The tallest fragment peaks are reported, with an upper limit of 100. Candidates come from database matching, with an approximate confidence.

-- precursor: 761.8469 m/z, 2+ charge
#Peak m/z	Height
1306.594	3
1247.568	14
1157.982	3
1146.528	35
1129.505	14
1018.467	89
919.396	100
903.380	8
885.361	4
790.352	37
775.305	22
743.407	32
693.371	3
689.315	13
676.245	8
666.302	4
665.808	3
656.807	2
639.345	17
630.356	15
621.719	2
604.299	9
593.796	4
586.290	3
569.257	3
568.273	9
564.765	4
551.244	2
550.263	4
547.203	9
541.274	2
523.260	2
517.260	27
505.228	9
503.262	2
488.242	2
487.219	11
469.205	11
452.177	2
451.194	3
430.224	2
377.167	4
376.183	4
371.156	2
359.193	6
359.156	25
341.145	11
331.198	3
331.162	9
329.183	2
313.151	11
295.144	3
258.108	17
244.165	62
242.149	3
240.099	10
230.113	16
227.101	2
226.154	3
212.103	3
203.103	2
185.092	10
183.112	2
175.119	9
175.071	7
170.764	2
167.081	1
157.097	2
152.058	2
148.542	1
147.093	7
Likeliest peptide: SSTTQVETSNEDPK
Certainty: 99%
Modifications: none
Calculated mass: 1521.6795 Da
Mass error: -0.1 ppm
Bonds covered: 10 of 13
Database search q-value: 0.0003
Measured neutral mass: 1521.679 Da
Specificity: one end was not made by the enzyme
Residues the ladder does not order: S9-N10, P13-K14
Fragment annotation: 175.071 b2, 185.092 int TT-H2O, 203.103 int TT, 212.103 int TQ-H2O, 226.154 y2-H2O, 230.113 int TQ, 244.165 y2, 258.108 b3-H2O, 313.151 int TTQ-H2O, 329.183 int TQV, 331.162 int TTQ, 359.156 b4-H2O, 359.193 y3, 377.167 b4, 451.194 y8-H2O²⁺, 487.219 b5-H2O, 488.242 y4, 505.228 b5, 564.765 y10-H2O²⁺, 586.290 b6-H2O, 604.299 b6, 665.808 y12-H2O²⁺, 666.302 y12-NH3²⁺, 689.315 y6, 790.352 y7, 919.396 y8, 1018.467 y9, 1129.505 y10-NH3, 1146.528 y10, 1247.568 y11

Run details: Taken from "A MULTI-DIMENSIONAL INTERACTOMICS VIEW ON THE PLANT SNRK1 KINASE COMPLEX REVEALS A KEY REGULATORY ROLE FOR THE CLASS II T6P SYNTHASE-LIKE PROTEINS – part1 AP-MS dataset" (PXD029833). Sampled organism(s): Arabidopsis thaliana. For digestion, trypsin was used.